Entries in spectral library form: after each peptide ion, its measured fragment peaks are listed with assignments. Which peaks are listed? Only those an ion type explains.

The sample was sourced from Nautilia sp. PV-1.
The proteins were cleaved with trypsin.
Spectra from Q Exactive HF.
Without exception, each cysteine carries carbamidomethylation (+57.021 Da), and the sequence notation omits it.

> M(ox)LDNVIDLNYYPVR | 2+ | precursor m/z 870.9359
[136.076, 10] imm. Y
[175.119, 23] y1
[197.128, 19] b2-CH4SO
[233.131, 69] a2
[261.126, 21] b2
[354.212, 6] y3-NH3
[358.142, 6] b3-H2O
[371.239, 51] y3
[376.152, 19] b3
[462.201, 6] a4
[473.169, 7] b4-NH3
[490.197, 19] b4
[525.267, 6] b5-CH4SO
[534.302, 26] y4
[561.267, 7] a5
[589.266, 44] b5
[697.365, 9] y5
[811.406, 29] y6
[924.492, 49] y7
[1039.520, 81] y8
[1152.604, 100] y9
[1251.670, 24] y10
[1365.714, 20] y11
[1480.730, 28] y12
ID confidence: confident

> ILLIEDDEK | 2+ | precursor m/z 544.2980
[129.102, 7] y1-H2O
[130.086, 4] y1-NH3
[147.113, 7] y1
[199.180, 100] a2
[215.139, 2] int IE-CO
[227.175, 62] b2
[243.134, 2] int IE
[245.077, 2] int ED
[258.145, 8] y2-H2O
[276.155, 9] y2
[340.259, 10] b3
[342.093, 2] int EDD-H2O
[360.103, 3] int EDD
[391.182, 9] y3
[473.190, 2] int IEDD
[489.144, 2] int EDDE
[506.209, 12] y4
[617.243, 5] y5-H2O
[635.248, 18] y5
[748.334, 30] y6
[861.419, 51] y7
[974.505, 10] y8
ID confidence: confident

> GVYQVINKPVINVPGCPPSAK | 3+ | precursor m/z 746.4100
[129.102, 11] a2
[133.043, 1] imm. C(cam)
[136.076, 26] imm. Y
[147.113, 1] y1
[155.081, 1] int PG
[157.097, 2] b2
[169.133, 2] int PV-CO
[186.124, 4] int NV-CO
[197.128, 2] int PV
[200.139, 2] y2-H2O
[214.118, 1] int NV
[228.134, 8] int QV
[243.145, 6] int NK
[282.144, 1] int PPS
[292.129, 25] int YQ
[310.212, 2] int PVI
[315.111, 5] int PGC
[320.160, 6] b3
[321.159, 1] y6-H2O^2
[327.202, 2] int VIN
[353.181, 2] int PPSA
[356.229, 2] int INK
[384.222, 1] y4-H2O
[391.197, 5] int VYQ
[402.234, 5] y4
[407.199, 21] y8^2
[412.164, 3] int PGCP
[424.254, 4] int PVIN
[439.266, 1] int NKPV
[448.218, 7] b4
[451.757, 2] b8^2
[455.297, 2] int VINK
[481.276, 5] y5-H2O
[499.287, 43] y5
[504.281, 1] int YQVI
[519.292, 4] a5
[523.324, 4] int PVINV
[530.261, 4] b5-NH3
[547.287, 10] b5
[549.818, 1] b10^2
[596.248, 2] int PGCPPS
[659.317, 5] y6
[660.373, 5] b6
[712.917, 2] b13^2
[716.338, 10] y7
[732.404, 3] y14^2
[774.412, 3] b7
[789.424, 1] y15^2
[789.925, 2] y15^2 M+1
[795.379, 3] y8-H2O
[813.391, 100] y8
[845.967, 3] y16^2
[895.507, 2] y17^2
[902.509, 3] b8
[912.458, 4] y9
[1026.503, 7] y10
[1098.630, 9] b10
[1139.586, 3] y11
[1211.703, 3] b11
[1325.762, 2] b12
[1335.707, 8] y13
[1424.820, 1] b13
[1425.828, 2] b13 M+1
ID confidence: confident